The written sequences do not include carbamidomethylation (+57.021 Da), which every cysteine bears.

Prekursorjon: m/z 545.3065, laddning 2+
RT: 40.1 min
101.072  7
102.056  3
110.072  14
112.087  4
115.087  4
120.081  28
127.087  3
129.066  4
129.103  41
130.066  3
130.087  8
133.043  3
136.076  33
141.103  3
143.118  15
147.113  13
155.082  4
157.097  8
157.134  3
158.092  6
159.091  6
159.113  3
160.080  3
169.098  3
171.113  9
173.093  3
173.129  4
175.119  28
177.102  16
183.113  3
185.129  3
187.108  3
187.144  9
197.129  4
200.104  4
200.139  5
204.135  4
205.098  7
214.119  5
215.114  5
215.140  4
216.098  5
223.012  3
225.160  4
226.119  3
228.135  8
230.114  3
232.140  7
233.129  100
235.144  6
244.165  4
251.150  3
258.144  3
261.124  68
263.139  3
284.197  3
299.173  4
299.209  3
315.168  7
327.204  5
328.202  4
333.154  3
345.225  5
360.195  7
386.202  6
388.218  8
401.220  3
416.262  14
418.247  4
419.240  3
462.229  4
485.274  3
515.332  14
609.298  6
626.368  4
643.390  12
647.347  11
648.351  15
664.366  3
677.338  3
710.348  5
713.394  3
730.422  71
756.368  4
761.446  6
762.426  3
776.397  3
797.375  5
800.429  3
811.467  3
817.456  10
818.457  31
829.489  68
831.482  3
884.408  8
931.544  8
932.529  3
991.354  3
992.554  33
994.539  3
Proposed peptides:
- PYVSQVAIGR | 99%
Modifications: none
Theoretical neutral mass: 1088.5978 Da
Intensity explained: 59%
Bond coverage: 9 of 9
From protein: UDP-glucose 4-epimerase (GALE, Q14376)
Protein's organism: Homo sapiens
Measured neutral mass: 1088.598 Da
Residues the ladder does not order: none
Peaks accounted for:
- 101.072: imm. Q
- 112.087: imm. R-NH3
- 136.076: imm. Y
- 143.118: internal VA-CO
- 157.134: internal AI-CO
- 158.092: y1-NH3
- 159.113: internal VS-CO
- 169.098: internal VS-H2O
- 171.113: internal VA
- 175.119: y1
- 185.129: internal AI
- 187.108: internal VS
- 200.139: internal QV-CO
- 215.114: y2-NH3
- 216.098: internal SQ
- 228.135: internal QV
- 232.140: y2
- 233.129: a2
- 235.144: internal YV-CO
- 261.124: b2
- 263.139: internal YV
- 284.197: internal VAI
- 299.173: internal QVA
- 315.168: internal VSQ
- 328.202: y3-NH3
- 345.225: y3
- 360.195: b3
- 386.202: internal SQVA
- 416.262: y4
- 515.332: y5
- 626.368: y6-NH3
- 643.390: y6
- 713.394: y7-NH3
- 730.422: y7
- 829.489: y8
- 992.554: y9

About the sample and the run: Material from Homo sapiens was analysed. The study tests whether extracting human tissue proteins with Triton X-100/TBS buffer, enriching low-abundance proteins with ProteoMiner and fractionating peptides helps find 'missing proteins' not yet confirmed by mass spectrometry. Bladder, colon, kidney and liver tissues were each analysed as many peptide fractions. Candidates were then checked by PRM. Experimental condition: material: liver tissue; method: LC-MS/MS, Q Exactive HF. Fragmentation mode: HCD.